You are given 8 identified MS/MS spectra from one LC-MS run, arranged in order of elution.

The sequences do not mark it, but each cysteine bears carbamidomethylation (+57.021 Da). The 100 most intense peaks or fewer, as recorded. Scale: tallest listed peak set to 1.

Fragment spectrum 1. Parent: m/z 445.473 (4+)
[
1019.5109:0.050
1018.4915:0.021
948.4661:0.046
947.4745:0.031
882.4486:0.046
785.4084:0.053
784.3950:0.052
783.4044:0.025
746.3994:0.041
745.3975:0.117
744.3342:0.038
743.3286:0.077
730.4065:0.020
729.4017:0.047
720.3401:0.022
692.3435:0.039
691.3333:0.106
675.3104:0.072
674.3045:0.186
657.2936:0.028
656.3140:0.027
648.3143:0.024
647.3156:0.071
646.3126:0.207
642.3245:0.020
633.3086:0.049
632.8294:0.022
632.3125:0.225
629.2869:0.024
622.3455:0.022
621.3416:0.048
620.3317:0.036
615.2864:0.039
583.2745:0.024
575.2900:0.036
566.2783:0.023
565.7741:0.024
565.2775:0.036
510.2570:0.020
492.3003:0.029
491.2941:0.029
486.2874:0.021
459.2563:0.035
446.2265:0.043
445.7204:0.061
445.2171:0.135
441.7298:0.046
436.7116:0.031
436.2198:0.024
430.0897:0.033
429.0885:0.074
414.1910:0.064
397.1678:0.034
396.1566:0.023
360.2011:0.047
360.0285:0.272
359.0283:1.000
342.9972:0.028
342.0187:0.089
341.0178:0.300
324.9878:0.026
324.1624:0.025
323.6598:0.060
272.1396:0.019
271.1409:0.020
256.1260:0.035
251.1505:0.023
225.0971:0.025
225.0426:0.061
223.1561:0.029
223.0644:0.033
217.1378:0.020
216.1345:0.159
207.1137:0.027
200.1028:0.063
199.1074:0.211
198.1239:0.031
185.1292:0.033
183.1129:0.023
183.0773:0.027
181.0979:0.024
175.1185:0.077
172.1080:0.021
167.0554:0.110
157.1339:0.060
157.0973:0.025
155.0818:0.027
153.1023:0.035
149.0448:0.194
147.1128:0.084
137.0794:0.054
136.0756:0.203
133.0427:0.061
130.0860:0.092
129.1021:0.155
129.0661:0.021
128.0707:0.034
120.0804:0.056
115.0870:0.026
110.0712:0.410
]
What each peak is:
110.0712 immonium H
175.1185 y1
272.1396 y2-NH3
360.2011 y3
441.7298 y8^2+
565.2775 b10-H2O^2+
565.7741 b10-H2O^2+ M+1
566.2783 b10-H2O^2+ M+2
575.2900 y5
615.2864 y6-NH3
632.3125 y6
646.3126 b12^2+
720.3401 b7-CH4SO
745.3975 y7
746.3994 y7 M+1
882.4486 y8
Call: LNSHM[Oxidation]NALHLGSQANR
How sure: near certain
Alternatives: -
Calculated monoisotopic mass: 1777.8642 Da
Bonds covered: 7 of 15
Observed mass: 1777.863 Da

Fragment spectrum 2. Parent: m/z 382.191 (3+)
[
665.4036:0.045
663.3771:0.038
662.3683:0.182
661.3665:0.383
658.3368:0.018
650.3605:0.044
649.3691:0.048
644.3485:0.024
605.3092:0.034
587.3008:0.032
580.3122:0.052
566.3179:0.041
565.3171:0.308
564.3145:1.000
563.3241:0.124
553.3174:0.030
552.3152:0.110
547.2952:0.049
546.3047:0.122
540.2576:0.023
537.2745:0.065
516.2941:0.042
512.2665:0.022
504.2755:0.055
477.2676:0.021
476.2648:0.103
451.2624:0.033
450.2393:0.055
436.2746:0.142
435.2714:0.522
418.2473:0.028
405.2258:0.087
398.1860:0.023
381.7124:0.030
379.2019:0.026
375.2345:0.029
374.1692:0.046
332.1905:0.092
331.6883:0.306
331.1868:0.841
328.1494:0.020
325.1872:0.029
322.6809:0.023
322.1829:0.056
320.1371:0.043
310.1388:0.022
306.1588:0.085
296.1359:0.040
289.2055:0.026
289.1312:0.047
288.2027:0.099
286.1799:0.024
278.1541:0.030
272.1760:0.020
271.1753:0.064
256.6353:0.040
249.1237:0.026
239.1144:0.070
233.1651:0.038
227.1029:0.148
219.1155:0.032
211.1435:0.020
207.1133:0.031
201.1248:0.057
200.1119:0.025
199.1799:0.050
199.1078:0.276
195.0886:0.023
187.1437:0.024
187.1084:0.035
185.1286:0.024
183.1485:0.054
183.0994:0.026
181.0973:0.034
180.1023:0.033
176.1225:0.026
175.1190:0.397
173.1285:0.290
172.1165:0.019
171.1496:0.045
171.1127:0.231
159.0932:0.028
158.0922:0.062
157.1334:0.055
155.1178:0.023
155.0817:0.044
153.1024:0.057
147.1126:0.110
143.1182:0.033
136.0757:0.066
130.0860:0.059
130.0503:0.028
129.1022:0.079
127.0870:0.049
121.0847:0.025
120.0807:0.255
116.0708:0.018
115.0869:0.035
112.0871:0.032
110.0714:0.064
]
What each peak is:
110.0714 immonium H
112.0871 immonium R-NH3
120.0807 immonium F
121.0847 immonium F M+1
158.0922 y1-NH3
175.1190 y1
176.1225 y1 M+1
239.1144 b2
289.1312 y2-NH3
296.1359 b3
306.1588 y2
405.2258 y3
476.2648 y4
477.2676 y4 M+1
540.2576 b5
587.3008 y5-H2O
605.3092 y5
Call: THGPFEAVMR
How sure: near certain
Alternatives: -
Calculated monoisotopic mass: 1143.5495 Da
Bonds covered: 7 of 9
Observed mass: 1143.551 Da

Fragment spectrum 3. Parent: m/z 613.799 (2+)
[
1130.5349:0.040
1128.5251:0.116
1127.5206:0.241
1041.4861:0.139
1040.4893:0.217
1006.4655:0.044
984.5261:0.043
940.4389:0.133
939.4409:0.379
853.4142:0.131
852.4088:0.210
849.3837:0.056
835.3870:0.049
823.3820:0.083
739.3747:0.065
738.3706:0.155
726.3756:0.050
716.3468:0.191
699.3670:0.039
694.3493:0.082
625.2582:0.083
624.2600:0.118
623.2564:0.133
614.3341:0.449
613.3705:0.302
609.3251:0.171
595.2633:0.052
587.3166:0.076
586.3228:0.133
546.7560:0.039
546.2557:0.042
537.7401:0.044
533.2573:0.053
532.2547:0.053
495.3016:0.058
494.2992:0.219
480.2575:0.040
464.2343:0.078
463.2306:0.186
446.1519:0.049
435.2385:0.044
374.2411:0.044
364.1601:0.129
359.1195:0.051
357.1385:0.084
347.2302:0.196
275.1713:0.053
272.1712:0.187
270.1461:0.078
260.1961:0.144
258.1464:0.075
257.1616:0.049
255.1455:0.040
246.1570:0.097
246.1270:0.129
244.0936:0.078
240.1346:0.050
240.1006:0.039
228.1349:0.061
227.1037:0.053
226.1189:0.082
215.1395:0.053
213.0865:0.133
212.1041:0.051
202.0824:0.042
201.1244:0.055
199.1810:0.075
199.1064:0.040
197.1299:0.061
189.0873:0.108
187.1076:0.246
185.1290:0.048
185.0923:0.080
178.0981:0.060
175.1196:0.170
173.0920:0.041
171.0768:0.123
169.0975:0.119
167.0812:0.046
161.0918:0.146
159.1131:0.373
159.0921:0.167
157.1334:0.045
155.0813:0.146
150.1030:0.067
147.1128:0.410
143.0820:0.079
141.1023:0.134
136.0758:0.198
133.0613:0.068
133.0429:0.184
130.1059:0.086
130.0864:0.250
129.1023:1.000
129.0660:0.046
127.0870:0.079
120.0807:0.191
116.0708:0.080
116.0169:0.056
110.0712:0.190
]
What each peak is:
120.0807 immonium F
129.1023 y1-H2O
130.0864 y1-NH3
130.1059 y1-H2O M+1
147.1128 y1
159.1131 a2
169.0975 b2-H2O
187.1076 b2
260.1961 y2
270.1461 b3-H2O
347.2302 y3
359.1195 internal NED
446.1519 internal SNED
494.2992 y4
495.3016 y4 M+1
609.3251 y5
738.3706 y6
739.3747 y6 M+1
835.3870 y7-NH3
852.4088 y7
853.4142 y7 M+1
939.4409 y8
940.4389 y8 M+1
1040.4893 y9
1041.4861 y9 M+1
1127.5206 y10
1128.5251 y10 M+1
Call: VSTSNEDFSLK
How sure: near certain
Alternatives: -
Calculated monoisotopic mass: 1225.5826 Da
Bonds covered: 10 of 10
Observed mass: 1225.583 Da

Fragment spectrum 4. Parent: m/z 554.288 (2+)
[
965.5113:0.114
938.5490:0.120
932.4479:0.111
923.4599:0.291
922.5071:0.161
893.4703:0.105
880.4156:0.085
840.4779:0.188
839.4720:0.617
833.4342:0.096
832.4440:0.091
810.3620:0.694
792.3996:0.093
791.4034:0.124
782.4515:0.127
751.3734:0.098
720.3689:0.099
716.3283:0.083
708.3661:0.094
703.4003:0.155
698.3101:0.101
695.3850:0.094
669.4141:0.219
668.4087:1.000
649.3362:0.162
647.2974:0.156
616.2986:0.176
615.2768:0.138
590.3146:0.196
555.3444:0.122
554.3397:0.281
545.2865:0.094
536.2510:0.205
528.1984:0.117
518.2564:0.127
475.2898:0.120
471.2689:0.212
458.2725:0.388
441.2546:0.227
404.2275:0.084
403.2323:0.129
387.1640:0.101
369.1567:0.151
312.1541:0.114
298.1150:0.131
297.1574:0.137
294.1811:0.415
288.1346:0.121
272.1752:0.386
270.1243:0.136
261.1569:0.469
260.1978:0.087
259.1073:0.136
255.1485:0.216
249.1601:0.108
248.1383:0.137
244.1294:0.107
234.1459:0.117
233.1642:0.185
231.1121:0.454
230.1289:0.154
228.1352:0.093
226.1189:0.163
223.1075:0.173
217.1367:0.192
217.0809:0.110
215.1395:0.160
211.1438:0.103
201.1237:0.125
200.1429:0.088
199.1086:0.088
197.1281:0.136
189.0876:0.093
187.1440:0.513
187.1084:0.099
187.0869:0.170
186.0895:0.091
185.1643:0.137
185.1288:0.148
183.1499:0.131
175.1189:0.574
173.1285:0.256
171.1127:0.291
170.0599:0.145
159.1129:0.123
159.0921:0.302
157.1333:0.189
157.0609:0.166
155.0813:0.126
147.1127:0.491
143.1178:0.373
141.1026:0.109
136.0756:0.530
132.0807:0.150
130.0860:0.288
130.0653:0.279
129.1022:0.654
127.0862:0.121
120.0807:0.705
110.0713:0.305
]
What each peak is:
120.0807 immonium F
129.1022 y1-H2O
130.0860 y1-NH3
147.1127 y1
244.1294 y2-NH3
248.1383 a2
259.1073 b2-NH3
261.1569 y2
387.1640 b3-H2O
475.2898 y4
518.2564 b4
545.2865 parent-H2O^2+
590.3146 y5
615.2768 b5-H2O
703.4003 y6
716.3283 b6-H2O
832.4440 y7
Call: QFELDTLNK
How sure: near certain
Alternatives: -
Calculated monoisotopic mass: 1106.5608 Da
Bonds covered: 6 of 8
Observed mass: 1106.561 Da
Probable co-eluting peptide: GLVGNPLPSVR, 2+, precursor 554.83. Ions: b2 171.1127, y1 175.1189, y4 458.2725, y6 668.4087, y7 782.4515, y8 839.4720, y9 938.5490

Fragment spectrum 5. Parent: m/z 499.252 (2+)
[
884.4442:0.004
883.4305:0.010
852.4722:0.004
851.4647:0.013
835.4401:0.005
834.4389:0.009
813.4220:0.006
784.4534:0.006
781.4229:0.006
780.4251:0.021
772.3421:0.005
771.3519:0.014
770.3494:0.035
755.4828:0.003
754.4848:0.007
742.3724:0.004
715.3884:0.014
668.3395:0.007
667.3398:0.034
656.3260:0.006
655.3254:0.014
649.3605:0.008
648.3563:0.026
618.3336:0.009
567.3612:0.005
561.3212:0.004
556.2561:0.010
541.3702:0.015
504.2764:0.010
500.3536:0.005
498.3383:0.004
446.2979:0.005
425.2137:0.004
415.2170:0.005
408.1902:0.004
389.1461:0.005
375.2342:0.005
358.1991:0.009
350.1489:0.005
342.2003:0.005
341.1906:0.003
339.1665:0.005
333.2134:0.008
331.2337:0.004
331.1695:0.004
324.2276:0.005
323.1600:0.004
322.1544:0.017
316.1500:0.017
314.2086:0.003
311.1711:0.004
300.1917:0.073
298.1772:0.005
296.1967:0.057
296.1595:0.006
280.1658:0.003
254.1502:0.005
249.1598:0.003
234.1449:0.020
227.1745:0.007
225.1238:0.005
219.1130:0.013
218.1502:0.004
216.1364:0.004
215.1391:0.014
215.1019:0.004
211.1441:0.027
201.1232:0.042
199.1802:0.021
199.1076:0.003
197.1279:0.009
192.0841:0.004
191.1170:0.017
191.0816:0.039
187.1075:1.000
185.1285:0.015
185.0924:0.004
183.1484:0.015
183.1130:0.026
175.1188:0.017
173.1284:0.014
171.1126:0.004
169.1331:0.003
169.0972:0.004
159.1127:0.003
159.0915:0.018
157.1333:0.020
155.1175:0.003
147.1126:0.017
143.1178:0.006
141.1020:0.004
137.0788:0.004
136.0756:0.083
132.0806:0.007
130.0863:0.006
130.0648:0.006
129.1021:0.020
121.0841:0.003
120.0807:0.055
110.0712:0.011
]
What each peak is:
129.1021 y1-H2O
130.0863 y1-NH3
136.0756 immonium Y
137.0788 immonium Y M+1
147.1126 y1
159.0915 immonium W
215.1391 y4-NH3^2+
216.1364 y2-H2O
234.1449 y2
322.1544 a2
323.1600 a2 M+1
333.2134 y3
350.1489 b2
446.2979 y4
561.3212 y5
648.3563 y6
649.3605 y6 M+1
834.4389 y7
835.4401 y7 M+1
Call: YWSDLVSK
How sure: very likely
Alternatives: -
Calculated monoisotopic mass: 996.4916 Da
Bonds covered: 7 of 7
Observed mass: 996.489 Da
Probable co-eluting peptide: ILDVMYSR, 2+, precursor 498.76. Ions: y1 175.1188, b2 227.1745, b3 342.2003, y3 425.2137, y4 556.2561, y5 655.3254, y6 770.3494, y7 883.4305

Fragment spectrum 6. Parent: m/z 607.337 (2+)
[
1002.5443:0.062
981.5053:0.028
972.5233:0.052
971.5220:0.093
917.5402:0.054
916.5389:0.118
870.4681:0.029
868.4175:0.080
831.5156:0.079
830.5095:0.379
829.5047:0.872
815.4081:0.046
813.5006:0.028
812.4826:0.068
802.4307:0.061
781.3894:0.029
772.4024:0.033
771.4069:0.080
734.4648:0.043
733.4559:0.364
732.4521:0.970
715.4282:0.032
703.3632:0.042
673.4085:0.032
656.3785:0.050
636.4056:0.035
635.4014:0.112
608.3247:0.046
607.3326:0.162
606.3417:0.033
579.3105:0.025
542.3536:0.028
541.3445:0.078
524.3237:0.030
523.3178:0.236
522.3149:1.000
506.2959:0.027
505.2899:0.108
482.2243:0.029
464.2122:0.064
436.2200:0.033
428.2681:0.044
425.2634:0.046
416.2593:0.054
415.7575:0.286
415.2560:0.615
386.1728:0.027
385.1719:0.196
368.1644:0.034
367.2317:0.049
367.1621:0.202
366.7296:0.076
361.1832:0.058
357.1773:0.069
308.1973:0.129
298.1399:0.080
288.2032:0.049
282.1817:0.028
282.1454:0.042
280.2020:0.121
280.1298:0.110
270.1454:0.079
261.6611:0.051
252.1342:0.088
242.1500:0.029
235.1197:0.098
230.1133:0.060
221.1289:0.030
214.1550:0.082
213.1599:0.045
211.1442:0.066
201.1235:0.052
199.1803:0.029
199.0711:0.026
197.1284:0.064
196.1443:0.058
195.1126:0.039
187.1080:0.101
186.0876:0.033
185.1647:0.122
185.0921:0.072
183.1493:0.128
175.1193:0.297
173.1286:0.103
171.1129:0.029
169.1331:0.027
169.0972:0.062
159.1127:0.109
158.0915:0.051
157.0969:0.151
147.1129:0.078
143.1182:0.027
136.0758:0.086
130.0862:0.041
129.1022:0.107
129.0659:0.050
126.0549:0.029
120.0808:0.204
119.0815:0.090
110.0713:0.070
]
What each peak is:
110.0713 immonium H
157.0969 internal SP-CO
158.0915 y1-NH3
159.1127 internal SV-CO
169.0972 internal SV-H2O
175.1193 y1
183.1493 internal PI-CO
185.0921 internal SP
187.1080 internal SV
195.1126 internal PP
199.0711 b2
211.1442 internal PI
235.1197 internal PH
270.1454 a3
280.1298 b3-H2O
282.1454 internal SPP
288.2032 y2
298.1399 b3
308.1973 internal PPI
357.1773 a4
366.7296 y6^2+
367.1621 b4-H2O
367.2317 y6^2+ M+1
368.1644 b4-H2O M+1
385.1719 b4
386.1728 b4 M+1
415.2560 y7^2+
415.7575 y7^2+ M+1
416.2593 y7^2+ M+2
425.2634 y3
464.2122 b5-H2O
482.2243 b5
505.2899 y4-NH3
506.2959 y4-NH3 M+1
522.3149 y4
523.3178 y4 M+1
524.3237 y4 M+2
635.4014 y5
636.4056 y5 M+1
715.4282 y6-NH3
732.4521 y6
733.4559 y6 M+1
734.4648 y6 M+2
771.4069 b8-H2O
812.4826 y7-NH3
829.5047 y7
830.5095 y7 M+1
831.5156 y7 M+2
916.5389 y8
917.5402 y8 M+1
Call: [Gln->pyro-Glu]-QSVSPPIPHLR
How sure: near certain
Alternatives: -
Calculated monoisotopic mass: 1212.6615 Da
Bonds covered: 9 of 10
Observed mass: 1212.659 Da

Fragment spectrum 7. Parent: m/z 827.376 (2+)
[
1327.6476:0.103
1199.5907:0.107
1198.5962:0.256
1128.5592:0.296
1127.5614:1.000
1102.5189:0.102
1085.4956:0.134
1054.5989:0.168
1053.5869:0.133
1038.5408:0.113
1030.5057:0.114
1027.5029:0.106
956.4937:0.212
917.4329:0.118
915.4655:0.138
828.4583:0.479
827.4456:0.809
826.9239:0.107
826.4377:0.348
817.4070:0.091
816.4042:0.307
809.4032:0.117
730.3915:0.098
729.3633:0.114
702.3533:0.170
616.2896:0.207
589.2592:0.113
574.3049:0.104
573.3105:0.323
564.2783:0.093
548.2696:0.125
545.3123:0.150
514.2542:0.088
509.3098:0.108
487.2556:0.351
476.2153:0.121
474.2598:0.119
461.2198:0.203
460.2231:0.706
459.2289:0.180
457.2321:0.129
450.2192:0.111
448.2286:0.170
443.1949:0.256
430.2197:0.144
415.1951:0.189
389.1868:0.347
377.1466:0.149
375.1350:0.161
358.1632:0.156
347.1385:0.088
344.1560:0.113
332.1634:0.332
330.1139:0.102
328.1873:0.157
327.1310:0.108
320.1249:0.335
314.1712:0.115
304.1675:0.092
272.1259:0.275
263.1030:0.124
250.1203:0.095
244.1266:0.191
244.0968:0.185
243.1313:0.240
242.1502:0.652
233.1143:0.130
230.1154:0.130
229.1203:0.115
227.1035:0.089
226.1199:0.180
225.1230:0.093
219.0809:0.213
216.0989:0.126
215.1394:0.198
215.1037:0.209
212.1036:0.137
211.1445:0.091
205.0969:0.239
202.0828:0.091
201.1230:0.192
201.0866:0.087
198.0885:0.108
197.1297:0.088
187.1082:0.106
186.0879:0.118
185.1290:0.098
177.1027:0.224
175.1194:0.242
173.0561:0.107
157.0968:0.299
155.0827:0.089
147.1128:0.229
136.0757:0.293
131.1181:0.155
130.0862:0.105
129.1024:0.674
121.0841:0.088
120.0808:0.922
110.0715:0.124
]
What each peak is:
120.0808 immonium F
121.0841 immonium F M+1
215.1037 y2-H2O
225.1230 b2-NH3
233.1143 y2
242.1502 b2
272.1259 y3-H2O
314.1712 internal AIE
320.1249 internal GFD
332.1634 internal M[Oxidation]AI
344.1560 internal NTQ
347.1385 internal QM[Oxidation]A
377.1466 internal GFDG
389.1868 b3
443.1949 b4-NH3
460.2231 b4
509.3098 b5-CH4SO
545.3123 a5
573.3105 b5
702.3533 b6
816.4042 b7
817.4070 b7 M+1
917.4329 b8
1027.5029 b9-H2O
1085.4956 b10-NH3
1102.5189 b10
Call: LQM[Oxidation]AIENTQGFDGVD
How sure: near certain
Alternatives: -
Calculated monoisotopic mass: 1652.7352 Da
Bonds covered: 9 of 14
Observed mass: 1652.737 Da
Probable co-eluting peptide: VDIEAPDVSLEGPEGK, 2+, precursor 827.91. Ions: y1 147.1128, b3 328.1873, b4 457.2321, y5 487.2556, y10 1030.5057, y11 1127.5614, y12 1198.5962, y13 1327.6476

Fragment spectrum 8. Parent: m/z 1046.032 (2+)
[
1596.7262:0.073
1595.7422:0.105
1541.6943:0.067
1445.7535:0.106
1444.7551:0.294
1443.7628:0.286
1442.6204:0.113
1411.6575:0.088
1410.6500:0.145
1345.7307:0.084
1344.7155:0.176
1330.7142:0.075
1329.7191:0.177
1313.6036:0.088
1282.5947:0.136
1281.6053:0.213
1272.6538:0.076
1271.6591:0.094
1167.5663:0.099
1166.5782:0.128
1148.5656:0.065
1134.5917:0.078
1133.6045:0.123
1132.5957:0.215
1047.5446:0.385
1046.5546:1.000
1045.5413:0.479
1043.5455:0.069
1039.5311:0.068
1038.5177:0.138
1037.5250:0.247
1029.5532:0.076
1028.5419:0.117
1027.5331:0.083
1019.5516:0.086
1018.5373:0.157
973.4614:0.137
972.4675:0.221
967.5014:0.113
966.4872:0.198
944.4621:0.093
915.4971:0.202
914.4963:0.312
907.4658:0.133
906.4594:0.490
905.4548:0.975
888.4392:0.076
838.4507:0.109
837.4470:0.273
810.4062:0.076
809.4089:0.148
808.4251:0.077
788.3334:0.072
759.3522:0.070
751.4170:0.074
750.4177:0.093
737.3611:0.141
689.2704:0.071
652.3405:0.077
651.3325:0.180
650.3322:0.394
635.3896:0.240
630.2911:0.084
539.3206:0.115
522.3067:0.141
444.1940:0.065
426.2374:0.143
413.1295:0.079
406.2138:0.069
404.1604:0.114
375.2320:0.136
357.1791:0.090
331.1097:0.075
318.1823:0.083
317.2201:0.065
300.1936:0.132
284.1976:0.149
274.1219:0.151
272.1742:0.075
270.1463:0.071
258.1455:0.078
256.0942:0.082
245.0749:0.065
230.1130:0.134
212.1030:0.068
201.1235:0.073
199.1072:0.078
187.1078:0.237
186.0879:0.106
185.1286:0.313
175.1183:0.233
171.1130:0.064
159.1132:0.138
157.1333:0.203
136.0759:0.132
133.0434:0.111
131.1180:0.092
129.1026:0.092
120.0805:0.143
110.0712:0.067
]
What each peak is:
120.0805 immonium F
129.1026 y1-H2O
133.0434 immonium C(cam)
159.1132 a2
187.1078 b2
258.1455 y2-NH3
300.1936 b3
406.2138 y3
426.2374 internal PTIN
539.3206 internal PTINI
630.2911 b6-H2O
650.3322 y5
651.3325 y5 M+1
652.3405 y5 M+2
737.3611 y6
888.4392 y8-NH3
905.4548 y8
906.4594 y8 M+1
907.4658 y8 M+2
944.4621 y17-NH3^2+
1018.5373 y9
1037.5250 parent-NH3^2+
1132.5957 y10
1133.6045 y10 M+1
1443.7628 y13
1444.7551 y13 M+1
1445.7535 y13 M+2
Call: SVLCSTPTINIPASPFMQK
How sure: near certain
Alternatives: -
Calculated monoisotopic mass: 2090.0540 Da
Bonds covered: 9 of 18
Observed mass: 2090.049 Da
Probable co-eluting peptide: ALVLDCHYPEDEVGQEDEAESDIFSIR, 3+, precursor 1046.14. Ions: y1 175.1183, b2 185.1286, b3 284.1976, y3 375.2320, y4 522.3067, y5 635.3896, y6 750.4177, y7 837.4470, y8 966.4872, b8 972.4675, b12 1442.6204, b13 1541.6943

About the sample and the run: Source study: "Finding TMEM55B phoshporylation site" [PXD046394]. Origin (species): Homo sapiens. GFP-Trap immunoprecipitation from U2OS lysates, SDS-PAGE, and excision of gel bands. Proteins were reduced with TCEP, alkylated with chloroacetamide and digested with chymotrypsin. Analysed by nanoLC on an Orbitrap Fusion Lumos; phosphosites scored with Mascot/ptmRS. Conditions of this sample: strain: U2OS; material: cells; genotype: TMEM55B wild type-GFP expression (adenovirus); extract: GFP pull-down, gel band, chymotrypsin digest. For these measurements the instrument was Orbitrap Fusion Lumos and fragmentation was done by HCD.